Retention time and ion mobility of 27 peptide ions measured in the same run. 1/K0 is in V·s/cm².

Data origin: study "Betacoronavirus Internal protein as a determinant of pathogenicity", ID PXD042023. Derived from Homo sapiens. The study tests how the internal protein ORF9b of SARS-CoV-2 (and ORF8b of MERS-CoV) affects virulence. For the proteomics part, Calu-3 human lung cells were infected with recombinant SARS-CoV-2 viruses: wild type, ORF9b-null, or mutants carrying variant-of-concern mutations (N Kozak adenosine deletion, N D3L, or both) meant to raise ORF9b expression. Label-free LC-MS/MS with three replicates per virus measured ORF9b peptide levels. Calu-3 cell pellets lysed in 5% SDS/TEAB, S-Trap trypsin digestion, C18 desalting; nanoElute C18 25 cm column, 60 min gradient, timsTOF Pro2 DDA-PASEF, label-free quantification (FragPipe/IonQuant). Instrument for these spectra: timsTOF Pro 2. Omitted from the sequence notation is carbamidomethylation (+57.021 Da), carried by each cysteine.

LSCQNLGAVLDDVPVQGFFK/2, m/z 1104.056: 52.3 min, 1/K0 1.222
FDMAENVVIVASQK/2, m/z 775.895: 41.2 min, 1/K0 1.020
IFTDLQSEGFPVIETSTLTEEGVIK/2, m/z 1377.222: 51.9 min, 1/K0 1.405
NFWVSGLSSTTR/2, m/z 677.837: 38.4 min, 1/K0 0.950
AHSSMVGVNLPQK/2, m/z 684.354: 22.1 min, 1/K0 0.946
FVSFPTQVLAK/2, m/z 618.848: 41.2 min, 1/K0 0.918
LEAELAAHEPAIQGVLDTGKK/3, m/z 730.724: 36.0 min, 1/K0 1.005
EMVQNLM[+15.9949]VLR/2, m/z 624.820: 34.9 min, 1/K0 0.919
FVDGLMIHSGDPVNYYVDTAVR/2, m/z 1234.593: 45.1 min, 1/K0 1.257
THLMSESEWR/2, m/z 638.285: 21.2 min, 1/K0 0.910
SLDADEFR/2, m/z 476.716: 23.9 min, 1/K0 0.830
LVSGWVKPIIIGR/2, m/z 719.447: 40.0 min, 1/K0 1.041
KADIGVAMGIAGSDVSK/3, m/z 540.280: 31.1 min, 1/K0 0.858
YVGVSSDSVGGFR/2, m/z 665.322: 30.2 min, 1/K0 0.936
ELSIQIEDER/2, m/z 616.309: 31.7 min, 1/K0 0.917
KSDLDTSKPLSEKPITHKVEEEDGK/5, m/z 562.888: 17.4 min, 1/K0 0.857
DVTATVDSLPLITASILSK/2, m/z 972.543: 55.9 min, 1/K0 1.188
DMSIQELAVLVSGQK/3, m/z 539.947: 52.0 min, 1/K0 0.822
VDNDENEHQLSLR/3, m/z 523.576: 18.2 min, 1/K0 0.803
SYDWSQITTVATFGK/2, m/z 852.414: 46.1 min, 1/K0 1.087
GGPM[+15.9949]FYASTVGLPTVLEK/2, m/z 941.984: 45.6 min, 1/K0 1.145
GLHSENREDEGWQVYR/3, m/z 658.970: 21.4 min, 1/K0 0.829
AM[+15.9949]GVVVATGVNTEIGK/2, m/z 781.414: 31.1 min, 1/K0 1.012
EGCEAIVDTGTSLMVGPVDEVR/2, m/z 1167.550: 45.3 min, 1/K0 1.243
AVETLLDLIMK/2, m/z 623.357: 53.6 min, 1/K0 0.947
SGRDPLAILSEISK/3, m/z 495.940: 43.5 min, 1/K0 0.763
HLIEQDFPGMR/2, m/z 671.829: 30.8 min, 1/K0 0.932